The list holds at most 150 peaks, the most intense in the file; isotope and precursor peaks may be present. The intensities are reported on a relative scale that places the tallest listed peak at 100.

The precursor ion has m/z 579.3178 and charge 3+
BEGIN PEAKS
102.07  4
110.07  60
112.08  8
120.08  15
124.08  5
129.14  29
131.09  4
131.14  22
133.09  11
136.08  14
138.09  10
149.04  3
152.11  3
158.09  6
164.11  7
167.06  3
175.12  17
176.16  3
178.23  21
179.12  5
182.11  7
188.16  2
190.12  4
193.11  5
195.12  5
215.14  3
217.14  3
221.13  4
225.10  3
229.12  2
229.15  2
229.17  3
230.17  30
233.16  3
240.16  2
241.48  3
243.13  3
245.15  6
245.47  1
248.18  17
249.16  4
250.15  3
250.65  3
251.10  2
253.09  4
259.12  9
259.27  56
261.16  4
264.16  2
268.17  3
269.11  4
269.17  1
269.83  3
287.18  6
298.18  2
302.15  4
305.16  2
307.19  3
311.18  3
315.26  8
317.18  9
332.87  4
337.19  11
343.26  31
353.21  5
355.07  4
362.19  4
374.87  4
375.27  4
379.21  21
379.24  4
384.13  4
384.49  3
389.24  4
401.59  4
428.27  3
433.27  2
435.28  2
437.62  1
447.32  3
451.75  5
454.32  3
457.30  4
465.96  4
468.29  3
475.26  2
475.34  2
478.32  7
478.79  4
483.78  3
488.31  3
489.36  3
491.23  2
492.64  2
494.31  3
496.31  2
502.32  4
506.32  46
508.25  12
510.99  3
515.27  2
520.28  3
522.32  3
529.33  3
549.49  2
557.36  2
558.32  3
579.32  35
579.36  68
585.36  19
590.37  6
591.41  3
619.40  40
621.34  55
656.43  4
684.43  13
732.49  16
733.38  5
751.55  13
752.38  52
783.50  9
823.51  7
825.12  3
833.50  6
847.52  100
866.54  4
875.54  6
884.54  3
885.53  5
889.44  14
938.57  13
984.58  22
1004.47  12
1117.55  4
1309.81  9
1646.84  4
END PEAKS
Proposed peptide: [TMT6plex]-LYILN[Deamidated]HMLEGFR - near certain, 99%
Calculated monoisotopic mass: 1734.9330 Da
Precursor error: -0.8 ppm
Bond coverage: 10 of 11
Taxon: Bacillus subtilis
Residues whose order the peaks leave open: G10-F11
Peaks accounted for:
m/z 847.52: b5
m/z 110.07: imm(H)
m/z 621.34: y5
m/z 752.38: y6
m/z 506.32: b2
m/z 619.40: b3
m/z 579.32: p³⁺
m/z 343.26: b1
m/z 230.17: whole tag
m/z 129.14: reporter
m/z 984.58: b6
m/z 131.14: reporter
m/z 379.21: y3
m/z 175.12: y1
m/z 732.49: b4
m/z 120.08: imm(F)
m/z 889.44: y7
m/z 136.08: imm(Y)
m/z 508.25: y4
m/z 1004.47: y8
m/z 315.26: a1
m/z 478.32: a2
m/z 158.09: y1-NH3
m/z 384.13: int N[Deamidated]HM
m/z 253.09: int N[Deamidated]H
m/z 1117.55: y9
m/z 362.19: y3-NH3
m/z 269.11: int HM
m/z 488.31: b2-H2O
m/z 311.18: y5²⁺
m/z 225.10: int N[Deamidated]H-CO
m/z 591.41: a3
m/z 483.78: b6-H2O²⁺
m/z 243.13: int LE
m/z 215.14: int LE-CO
m/z 305.16: y2-NH3
m/z 491.23: y4-NH3
m/z 229.12: int LN[Deamidated]

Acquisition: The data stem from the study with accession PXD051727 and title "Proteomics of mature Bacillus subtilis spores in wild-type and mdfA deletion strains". Taxonomy: Bacillus subtilis PY79. Conditions of this sample: strain: PY79; material: mature spores; extract: high pH reversed-phase peptide fraction; fraction: 7. For digestion, trypsin was used. The experiment used Orbitrap Fusion as its mass spectrometer.